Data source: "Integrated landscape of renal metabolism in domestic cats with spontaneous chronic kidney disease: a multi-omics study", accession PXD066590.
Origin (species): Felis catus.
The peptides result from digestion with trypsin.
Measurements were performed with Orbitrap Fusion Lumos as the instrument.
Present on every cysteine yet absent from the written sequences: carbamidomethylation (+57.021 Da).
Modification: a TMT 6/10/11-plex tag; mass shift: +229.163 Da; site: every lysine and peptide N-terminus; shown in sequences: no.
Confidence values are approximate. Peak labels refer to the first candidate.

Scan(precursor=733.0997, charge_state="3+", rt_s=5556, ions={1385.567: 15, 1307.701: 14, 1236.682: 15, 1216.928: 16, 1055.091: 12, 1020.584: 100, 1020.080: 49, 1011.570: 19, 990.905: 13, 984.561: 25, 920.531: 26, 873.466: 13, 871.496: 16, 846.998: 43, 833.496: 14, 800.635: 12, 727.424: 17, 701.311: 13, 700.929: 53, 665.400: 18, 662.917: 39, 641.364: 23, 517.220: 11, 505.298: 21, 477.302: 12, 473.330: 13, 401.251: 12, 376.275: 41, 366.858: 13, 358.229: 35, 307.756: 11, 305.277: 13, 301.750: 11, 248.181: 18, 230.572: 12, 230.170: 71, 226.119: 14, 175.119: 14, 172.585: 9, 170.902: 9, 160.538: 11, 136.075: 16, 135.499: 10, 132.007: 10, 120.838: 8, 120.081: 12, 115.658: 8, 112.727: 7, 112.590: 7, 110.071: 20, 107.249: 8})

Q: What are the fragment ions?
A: 376.28 y1 +K; 662.92 y7 2+; 920.53 y12 2+; 358.23 b1 +Q; 505.30 b2 +F; 873.47 b6; 665.40 b8 2+ +KV; 477.30 a2; 727.42 p-NH3 3+; 120.08 imm(F); 136.08 imm(Y); 230.17 whole tag

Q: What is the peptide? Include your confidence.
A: QFPVGDKVYTVEK 0.99

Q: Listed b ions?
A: b1, b2, b6 and b8.

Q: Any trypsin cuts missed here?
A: Yes: after K7 (1 in all).

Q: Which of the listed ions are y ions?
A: y1, y7 and y12.

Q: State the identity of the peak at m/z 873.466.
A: That peak, m/z 873.466, is b6: the first 6 residues (QFPVGD), charge 1+.